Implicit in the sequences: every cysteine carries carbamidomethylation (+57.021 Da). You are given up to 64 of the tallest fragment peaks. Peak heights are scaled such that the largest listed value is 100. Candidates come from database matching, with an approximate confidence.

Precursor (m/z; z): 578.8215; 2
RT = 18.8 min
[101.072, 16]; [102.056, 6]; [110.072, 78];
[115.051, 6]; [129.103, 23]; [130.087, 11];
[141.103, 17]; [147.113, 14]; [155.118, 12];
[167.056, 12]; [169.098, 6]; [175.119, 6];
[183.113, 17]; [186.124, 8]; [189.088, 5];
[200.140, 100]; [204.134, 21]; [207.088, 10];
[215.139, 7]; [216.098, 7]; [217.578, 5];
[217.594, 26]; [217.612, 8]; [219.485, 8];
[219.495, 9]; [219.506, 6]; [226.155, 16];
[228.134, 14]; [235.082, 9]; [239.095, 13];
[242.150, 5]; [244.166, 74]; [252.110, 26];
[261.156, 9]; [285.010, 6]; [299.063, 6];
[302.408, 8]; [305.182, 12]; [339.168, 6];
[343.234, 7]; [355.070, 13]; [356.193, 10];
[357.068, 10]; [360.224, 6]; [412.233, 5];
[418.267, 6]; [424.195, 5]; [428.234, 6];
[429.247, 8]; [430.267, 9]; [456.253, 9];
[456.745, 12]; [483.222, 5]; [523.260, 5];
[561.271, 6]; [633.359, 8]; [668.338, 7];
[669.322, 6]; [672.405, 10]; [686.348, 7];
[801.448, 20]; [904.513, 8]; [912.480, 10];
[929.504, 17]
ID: NLQEK(gg)SVPK (0.99)
PTMs: a diglycine remnant of ubiquitin on K5
Monoisotopic mass: 1155.6248 Da
Explained intensity: 46%
Protein match: S-adenosyl-L-methionine-dependent tRNA 4-demethylwyosine synthase TYW1 (TYW1, Q9NV66)
Taxon: Homo sapiens
Measured neutral mass: 1155.628 Da
Stretches of unproven order: N1-L2
Assigned peaks: y1 147.113, y2 244.166, y3 343.234, y4 430.267, y5 672.405, y6 801.448, y7 929.504, b2 228.134, b3 356.193, y1-H2O 129.103, y1-NH3 130.087, y2-H2O 226.155, y7-NH3 912.480, y7-H2O++ 456.253, y7-NH3++ 456.745, b3-NH3 339.168, a2 200.140, K(gg)SV internal 429.247, imm. Q 101.072, imm. E 102.056

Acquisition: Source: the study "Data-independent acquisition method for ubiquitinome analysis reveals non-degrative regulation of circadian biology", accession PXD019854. Source species: Homo sapiens. Conditions of this sample: strain: U2OS; material: cells; treatment: MG132 (proteasome inhibitor); dose: 10 µM; time: 4 h; medium: DMEM with 10% fetal bovine serum; extract: diGly (K-ε-GG) antibody enrichment; fraction: pool P2. Peptides were generated by digestion with trypsin. Instrument: Q Exactive (fragmentation by HCD).